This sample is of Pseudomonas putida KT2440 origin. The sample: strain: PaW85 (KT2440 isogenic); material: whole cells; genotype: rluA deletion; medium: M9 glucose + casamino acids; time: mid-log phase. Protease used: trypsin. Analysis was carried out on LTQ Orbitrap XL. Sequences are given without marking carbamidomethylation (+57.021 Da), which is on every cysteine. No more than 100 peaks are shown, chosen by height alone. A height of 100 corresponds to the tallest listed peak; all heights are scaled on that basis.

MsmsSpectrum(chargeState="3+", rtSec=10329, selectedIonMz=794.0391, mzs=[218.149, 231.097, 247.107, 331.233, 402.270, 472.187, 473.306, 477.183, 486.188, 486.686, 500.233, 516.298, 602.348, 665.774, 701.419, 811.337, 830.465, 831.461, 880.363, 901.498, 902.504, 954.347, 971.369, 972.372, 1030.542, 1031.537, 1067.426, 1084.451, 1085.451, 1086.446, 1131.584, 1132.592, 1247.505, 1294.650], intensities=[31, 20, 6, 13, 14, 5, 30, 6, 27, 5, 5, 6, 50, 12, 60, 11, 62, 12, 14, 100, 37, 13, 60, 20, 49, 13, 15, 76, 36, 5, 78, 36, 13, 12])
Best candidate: [-17.0265]-QVMREADCLYTEAEVEAAIAK [probable, 90%]
Modifications: cyclisation to pyroglutamate on the N-terminus
Monoisotopic mass: 2379.1086 Da
Error: -5.5 ppm
Measured neutral mass: 2379.095 Da
Residues the ladder does not order: Q1-L9, A20-K21
Peak annotations: y2 (218.149); internal TE (231.097); y3 (331.233); y4 (402.270); y5 (473.306); y6 (602.348); y7 (701.419); y8 (830.465); y8 13C (831.461); y9 (901.498); y9 13C (902.504); y10 (1030.542); y10 13C (1031.537); y11 (1131.584); y11 13C (1132.592); y12 (1294.650)